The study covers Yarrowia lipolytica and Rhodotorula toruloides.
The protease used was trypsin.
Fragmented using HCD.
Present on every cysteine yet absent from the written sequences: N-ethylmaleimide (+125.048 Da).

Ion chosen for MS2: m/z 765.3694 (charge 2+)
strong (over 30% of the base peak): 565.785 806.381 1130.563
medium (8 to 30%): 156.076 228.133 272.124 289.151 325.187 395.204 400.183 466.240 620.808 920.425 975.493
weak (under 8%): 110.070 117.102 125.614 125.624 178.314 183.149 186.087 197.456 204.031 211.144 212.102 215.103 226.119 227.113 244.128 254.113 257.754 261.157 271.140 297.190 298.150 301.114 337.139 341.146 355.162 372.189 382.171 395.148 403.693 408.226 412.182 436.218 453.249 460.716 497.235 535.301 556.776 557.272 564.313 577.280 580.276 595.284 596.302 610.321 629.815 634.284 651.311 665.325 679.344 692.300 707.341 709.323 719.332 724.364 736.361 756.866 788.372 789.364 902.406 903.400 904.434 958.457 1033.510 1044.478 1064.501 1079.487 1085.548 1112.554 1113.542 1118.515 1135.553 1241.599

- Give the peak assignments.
  y1 +H 156.08 | y2 +A 227.11 | y3 +A 298.15 | y4 +P 395.20 | y5 +A 466.24 | y6 +E 595.28 | y7 +N 709.32 | y7++ 355.16 | y8 +P 806.38 | y8++ 403.69 | y9 +N 920.43 | y9++ 460.72 | y10 +L 1033.51 | y11 +P 1130.56 | y11++ 565.79 | y12++ +Q 629.82 | y13++ +V 679.34 | b3 +GDV 272.12 | b4 +Q 400.18 | b5 +P 497.24 | b6 +L 610.32 | b7 +N 724.36 | b10 +PNE 1064.50 | y6-H2O 577.28 | y7-NH3 692.30 | y8-H2O 788.37 | y9-H2O 902.41 | y9-NH3 903.40 | y11-H2O 1112.55 | y11-NH3 1113.54 | y11-H2O++ 556.78 | y11-NH3++ 557.27 | y12-NH3 1241.60 | y12-H2O++ 620.81 | b3-H2O 254.11 | b4-H2O 382.17 | b7-NH3 707.34 | b11-NH3 1118.52 | a3 244.13 | a4 372.19 | p-NH3++ 756.87 | PL-CO internal 183.15 | PL internal 211.14 | NP internal 212.10 | DV internal 215.10 | QP internal 226.12 | VQ internal 228.13 | VQP internal 325.19 | PNE internal 341.15 | PNEA internal 412.18 | QPLN internal 453.25 | PNEAPA internal 580.28 | PLNPNE internal 665.33 | immonium H 110.07

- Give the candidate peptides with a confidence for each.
  GDVQPLNPNEAPAAH
Probability: 0.99

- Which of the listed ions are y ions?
  y1, y2, y3, y4, y5, y6, y7, y8, y9, y10, y11, y12 and y13.

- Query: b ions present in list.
  b3, b4, b5, b6, b7 and b10.

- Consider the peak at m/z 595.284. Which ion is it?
  The peak at m/z 595.284 is y6: the last 6 residues (EAPAAH), charge 1+.

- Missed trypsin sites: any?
  There are none.